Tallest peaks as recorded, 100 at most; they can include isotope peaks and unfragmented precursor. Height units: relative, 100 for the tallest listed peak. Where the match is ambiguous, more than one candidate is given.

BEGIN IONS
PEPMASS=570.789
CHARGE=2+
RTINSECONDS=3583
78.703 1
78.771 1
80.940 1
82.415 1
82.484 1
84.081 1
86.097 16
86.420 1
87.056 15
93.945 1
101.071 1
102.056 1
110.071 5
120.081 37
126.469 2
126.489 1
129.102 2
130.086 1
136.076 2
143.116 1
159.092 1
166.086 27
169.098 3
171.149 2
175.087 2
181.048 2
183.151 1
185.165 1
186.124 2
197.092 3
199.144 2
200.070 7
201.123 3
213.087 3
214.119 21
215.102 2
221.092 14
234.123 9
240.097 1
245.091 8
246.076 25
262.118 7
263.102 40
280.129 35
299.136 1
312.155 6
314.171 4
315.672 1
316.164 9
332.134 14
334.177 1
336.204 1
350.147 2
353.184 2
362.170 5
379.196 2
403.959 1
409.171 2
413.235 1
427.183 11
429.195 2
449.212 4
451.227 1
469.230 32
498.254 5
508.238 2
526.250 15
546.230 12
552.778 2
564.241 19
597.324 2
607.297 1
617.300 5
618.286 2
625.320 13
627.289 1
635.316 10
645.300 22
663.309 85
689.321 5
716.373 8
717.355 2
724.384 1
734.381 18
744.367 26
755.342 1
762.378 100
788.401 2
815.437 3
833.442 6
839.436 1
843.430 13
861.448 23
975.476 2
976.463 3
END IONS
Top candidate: HPDVDVVVNF
Confidence: secure
PTMs: none; Calculated mass: 1139.5611 Da; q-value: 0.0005; Protein: ATP citrate synthase (acl1, A0A8S8ZNB4); Residues: 123-132; Protein's organism: Sordaria macrospora; Observed mass: 1139.563 Da; Specificity: one end was not made by the enzyme; Residues the ladder does not order: H1-D3
Annotation: y1 +F = 166.086 | y2 +N = 280.129 | y3 +V = 379.196 | b3 +HPD = 350.147 | b4 +V = 449.212 | b5 +D = 564.241 | b6 +V = 663.309 | b7 +V = 762.378 | b8 +V = 861.448 | y2-H2O = 262.118 | y2-NH3 = 263.102 | y3-NH3 = 362.170 | b3-H2O = 332.134 | b5-H2O = 546.230 | b6-H2O = 645.300 | b7-H2O = 744.367 | b8-H2O = 843.430 | a6 = 635.316 | a7 = 734.381 | int(VV-CO) = 171.149 | int(VN-CO) = 186.124 | int(VV) = 199.144 | int(PD) = 213.087 | int(VN) = 214.119 | int(DV) = 215.102 | int(PDV) = 312.155 | int(VDV) = 314.171 | int(PDVD) = 427.183 | int(DVDV) = 429.195 | int(PDVDV) = 526.250 | int(PDVDVV) = 625.320 | imm(N) = 87.056 | imm(H) = 110.071 | imm(F) = 120.081

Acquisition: In terms of species, the sample is from Sordaria macrospora. Experimental condition: strain: R19027 (wild type); genotype: wild type; genome: PRJNA391581; material: mycelium; time: 7 days; medium: BMM liquid medium; method: trypsin digestion, pH 8. Cleavage enzyme: trypsin.